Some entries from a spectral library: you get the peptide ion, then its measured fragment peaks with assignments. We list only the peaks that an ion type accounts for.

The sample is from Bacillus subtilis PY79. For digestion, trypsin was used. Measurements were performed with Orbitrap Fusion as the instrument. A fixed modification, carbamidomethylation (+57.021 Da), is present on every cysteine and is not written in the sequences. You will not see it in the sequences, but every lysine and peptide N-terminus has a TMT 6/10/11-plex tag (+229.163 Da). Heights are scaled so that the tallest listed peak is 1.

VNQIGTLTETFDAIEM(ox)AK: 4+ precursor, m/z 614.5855
mz[120.081]=0.15 (imm(F))
mz[230.171]=1.00 (cleaved tag)
mz[231.098]=0.06 (TE internal)
mz[329.239]=0.09 (b1)
mz[364.151]=0.08 (TFD internal)
mz[376.277]=0.45 (y1)
mz[443.283]=0.18 (b2)
mz[447.314]=0.45 (y2)
mz[530.351]=0.25 (y3-CH4SO)
mz[543.347]=0.15 (a3)
mz[571.342]=0.80 (b3)
mz[594.350]=0.15 (y3)
mz[656.431]=0.06 (a4)
mz[659.395]=0.33 (y4-CH4SO)
mz[684.427]=0.28 (b4)
mz[705.383]=0.05 (y4-H2O)
mz[723.394]=0.21 (y4)
mz[741.448]=0.21 (b5)
mz[772.479]=0.10 (y5-CH4SO)
mz[814.501]=0.05 (a6)
mz[824.486]=0.23 (b6-H2O)
mz[836.477]=0.07 (y5)
mz[842.495]=0.19 (b6)
mz[937.570]=0.14 (b7-H2O)
mz[955.579]=0.08 (b7)
mz[958.544]=0.09 (y7-CH4SO)
mz[1022.541]=0.05 (y7)
mz[1038.617]=0.14 (b8-H2O)
mz[1167.658]=0.09 (b9-H2O)
mz[1268.706]=0.06 (b10-H2O)
mz[1530.805]=0.06 (b12-H2O)
Estimated probability: 0.99

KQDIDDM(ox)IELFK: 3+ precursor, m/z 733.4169
mz[120.081]=0.05 (imm(F))
mz[230.171]=0.44 (cleaved tag)
mz[376.277]=0.32 (y1)
mz[523.346]=0.25 (y2)
mz[559.435]=0.05 (a1)
mz[587.428]=0.07 (b1)
mz[636.430]=0.19 (y3)
mz[687.494]=0.03 (a2)
mz[715.488]=0.03 (b2)
mz[747.463]=0.04 (y4-H2O)
mz[765.473]=0.16 (y4)
mz[830.516]=0.66 (b3)
mz[878.557]=0.05 (y5)
mz[915.604]=0.04 (a4)
mz[943.593]=0.04 (b4)
mz[961.594]=0.07 (y6-CH4SO)
mz[1030.634]=0.05 (a5)
mz[1058.624]=0.33 (b5)
mz[1076.618]=0.03 (y7-CH4SO)
mz[1145.661]=0.06 (a6)
mz[1155.638]=0.03 (b6-H2O)
mz[1173.652]=1.00 (b6)
mz[1191.652]=0.03 (y8-CH4SO)
mz[1256.690]=0.32 (b7-CH4SO)
mz[1320.690]=0.11 (b7)
mz[1369.777]=0.07 (b8-CH4SO)
mz[1498.816]=0.16 (b9-CH4SO)
mz[1611.903]=0.03 (b10-CH4SO)
Estimated probability: 0.99

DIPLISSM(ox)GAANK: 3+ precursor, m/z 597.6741
mz[205.064]=0.04 (M(ox)G internal)
mz[230.170]=0.29 (cleaved tag)
mz[235.075]=0.03 (SM(ox) internal)
mz[276.102]=0.02 (M(ox)GA internal)
mz[292.097]=0.03 (SM(ox)G internal)
mz[345.198]=0.24 (b1)
mz[376.276]=0.19 (y1)
mz[430.287]=0.13 (a2)
mz[458.282]=0.58 (b2)
mz[473.293]=0.05 (y2-NH3)
mz[490.320]=0.29 (y2)
mz[544.331]=0.11 (y3-NH3)
mz[555.336]=0.27 (b3)
mz[561.357]=0.42 (y3)
mz[632.394]=0.10 (y4)
mz[640.425]=0.17 (a4)
mz[668.420]=1.00 (b4)
mz[689.416]=0.31 (y5)
mz[753.510]=0.07 (a5)
mz[772.454]=0.05 (y6-CH4SO)
mz[781.504]=0.23 (b5)
mz[850.526]=0.12 (b6-H2O)
mz[859.487]=0.04 (y7-CH4SO)
mz[868.535]=0.09 (b6)
mz[937.558]=0.06 (b7-H2O)
mz[946.519]=0.06 (y8-CH4SO)
mz[955.572]=0.03 (b7)
Estimated probability: 0.99